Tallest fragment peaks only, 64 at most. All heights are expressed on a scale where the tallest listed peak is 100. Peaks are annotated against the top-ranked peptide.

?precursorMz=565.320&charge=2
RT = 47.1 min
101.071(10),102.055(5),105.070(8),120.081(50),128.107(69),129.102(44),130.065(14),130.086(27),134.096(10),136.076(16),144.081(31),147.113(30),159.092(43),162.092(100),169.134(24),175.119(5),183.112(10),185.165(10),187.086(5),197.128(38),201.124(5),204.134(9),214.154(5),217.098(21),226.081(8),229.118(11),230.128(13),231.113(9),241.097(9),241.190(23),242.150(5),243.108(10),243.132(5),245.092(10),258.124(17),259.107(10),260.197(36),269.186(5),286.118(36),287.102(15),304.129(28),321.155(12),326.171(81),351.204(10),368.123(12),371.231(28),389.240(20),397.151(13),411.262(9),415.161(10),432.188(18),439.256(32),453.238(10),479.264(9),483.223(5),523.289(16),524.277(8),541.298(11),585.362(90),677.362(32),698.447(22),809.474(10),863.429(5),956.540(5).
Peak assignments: 147.11 [y1 +K] | 260.20 [y2 +L] | 389.24 [y3 +E] | 585.36 [y5 +PV] | 698.45 [y6 +L] | 304.13 [b2 +[+42.0106]-FN] | 432.19 [b3 +Q] | 129.10 [y1-H2O] | 130.09 [y1-NH3] | 371.23 [y3-H2O] | 809.47 [y7-NH3] | 286.12 [b2-H2O] | 287.10 [b2-NH3] | 415.16 [b3-NH3] | 162.09 [a1] | 326.17 [internal-PVE] | 439.26 [internal-LPVE] | 101.07 [imm(Q)] | 102.06 [imm(E)] | 120.08 [imm(F)]
Candidate: [+42.0106]-FNQLPVELK
Match probability: 0.90
Modifications: acetylation on the N-terminus; Molecular formula: C53H84N12O15; Theoretical neutral mass: 1128.6179 Da; Explained intensity: 53%; Organism: Homo sapiens; Neutral mass: 1128.625 Da

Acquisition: Sample: Homo sapiens. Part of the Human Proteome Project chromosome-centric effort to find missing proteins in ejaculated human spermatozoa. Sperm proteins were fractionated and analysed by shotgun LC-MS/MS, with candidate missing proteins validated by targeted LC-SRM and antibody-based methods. Recorded for this sample: material: ejaculated spermatozoa. The protease here was trypsin. How were the ions fragmented? By HCD.